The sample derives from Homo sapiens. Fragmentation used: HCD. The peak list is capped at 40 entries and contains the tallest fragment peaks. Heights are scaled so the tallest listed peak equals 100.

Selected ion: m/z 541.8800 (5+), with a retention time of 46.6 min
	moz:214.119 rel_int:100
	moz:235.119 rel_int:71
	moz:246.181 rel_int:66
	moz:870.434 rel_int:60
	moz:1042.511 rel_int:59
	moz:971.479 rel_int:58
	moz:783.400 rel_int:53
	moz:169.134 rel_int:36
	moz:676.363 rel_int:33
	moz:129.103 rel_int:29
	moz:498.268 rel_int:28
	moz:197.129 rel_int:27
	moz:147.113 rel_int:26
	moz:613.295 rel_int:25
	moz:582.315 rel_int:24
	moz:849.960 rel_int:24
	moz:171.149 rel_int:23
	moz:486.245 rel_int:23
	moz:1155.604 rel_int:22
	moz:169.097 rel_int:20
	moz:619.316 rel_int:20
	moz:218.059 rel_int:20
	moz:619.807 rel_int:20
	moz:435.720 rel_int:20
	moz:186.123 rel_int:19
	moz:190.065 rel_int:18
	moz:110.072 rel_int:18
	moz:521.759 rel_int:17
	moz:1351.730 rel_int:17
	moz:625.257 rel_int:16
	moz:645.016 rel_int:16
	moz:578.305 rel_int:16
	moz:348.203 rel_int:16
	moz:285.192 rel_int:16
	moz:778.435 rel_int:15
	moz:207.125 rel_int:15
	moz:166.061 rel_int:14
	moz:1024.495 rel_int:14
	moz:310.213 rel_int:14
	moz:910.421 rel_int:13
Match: GVVN(deam)C(cam)LEPHPHLPVLATSGLDHDVK
Match probability: 95%
Close rivals: GVVNC(cam)LEPHPHLPVLATSGLDHDVK picked at isotope +1 - 5%
The 1 Da shift has two readings: isotope or deamidation.
PTMs: deamidation on N4 and carbamidomethylation on C5; Elemental formula: C119H189N33O37S; Calculated monoisotopic mass: 2704.3643 Da; Matched intensity: 71%; Bond coverage: 12 of 24; Protein: DDB1- and CUL4-associated factor 8 (DCAF8, Q5TAQ9); Position in protein: 479-503; Observed mass: 2704.364 Da
Marked peaks for the first candidate: [(235.119, "int. PH"), (246.181, "y2"), (870.434, "y8"), (1042.511, "y10"), (971.479, "y9"), (783.400, "y7"), (169.134, "int. PV-CO"), (676.363, "y13++"), (129.103, "a2"), (498.268, "y4"), (197.129, "int. PV"), (147.113, "y1"), (613.295, "y5"), (582.315, "int. PHPHL"), (849.960, "y16++"), (486.245, "y9++"), (1155.604, "y11"), (435.720, "y8++"), (110.072, "imm. H"), (521.759, "y10++"), (1351.730, "y13"), (645.016, "y18+++"), (578.305, "y11++"), (348.203, "int. PHL"), (207.125, "int. PH-CO"), (310.213, "int. LPV")]